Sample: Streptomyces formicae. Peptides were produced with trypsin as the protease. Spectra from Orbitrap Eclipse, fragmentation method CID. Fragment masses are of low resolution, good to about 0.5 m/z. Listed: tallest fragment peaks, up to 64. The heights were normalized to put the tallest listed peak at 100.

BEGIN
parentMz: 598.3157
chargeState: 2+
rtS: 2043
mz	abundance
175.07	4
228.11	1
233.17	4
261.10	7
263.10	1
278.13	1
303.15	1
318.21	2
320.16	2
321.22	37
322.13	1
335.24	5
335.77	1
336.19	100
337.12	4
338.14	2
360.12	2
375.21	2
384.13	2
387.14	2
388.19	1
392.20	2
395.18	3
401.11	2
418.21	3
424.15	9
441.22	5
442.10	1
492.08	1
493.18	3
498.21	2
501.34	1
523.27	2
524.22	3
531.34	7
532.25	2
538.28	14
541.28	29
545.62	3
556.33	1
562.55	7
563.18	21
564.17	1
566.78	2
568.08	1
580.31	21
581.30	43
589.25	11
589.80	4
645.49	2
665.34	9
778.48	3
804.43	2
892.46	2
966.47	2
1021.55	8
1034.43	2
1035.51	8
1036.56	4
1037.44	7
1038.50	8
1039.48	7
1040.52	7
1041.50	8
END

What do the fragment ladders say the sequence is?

In neutral form, the 2+ precursor at m/z 598.3157 has a mass of 1194.617 Da.

The y series goes from the C-terminus, and its starting value is water plus a proton (19.018):
y1 175.07: +156.05 = R
y3 418.21: +243.14 = maybe D + Q, or E + N, or G + W, or R + S; order not shown
y4 531.34: +113.13 = L/I
Interval from the last y ion to the full peptide (MH+): 664.28 = a gap, not read here

Take a proton (1.007) as the start and read the b series from the N-terminus:
b1 392.20: +391.19 = S with the terminal +304.21
b(n) 665.34: +273.14 = maybe C(+57.02) + L/I, or S + W; order not shown
b(n) 778.48: +113.14 = L/I
b(n) 892.46: +113.98 = N
b(n) 1021.55: +129.09 = E
From the final b ion to the full peptide (MH+, water subtracted): 156.06 = R

Together the steps give (+304.21)-S<273.14>LNER, with each open stretch written as its mass. L is written for L/I.

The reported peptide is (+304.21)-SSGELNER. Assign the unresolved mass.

273.14 = SGE (calculated 273.096)
The peptide's calculated mass is 1194.617 Da.

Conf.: secure, 99%
Ions assigned: y1 175.07, b1 392.20, y3 418.21, y4 531.34, y4 isotope 532.25, precursor-H2O++ 589.25, b4 665.34, b5 778.48, b6 892.46, b7 1021.55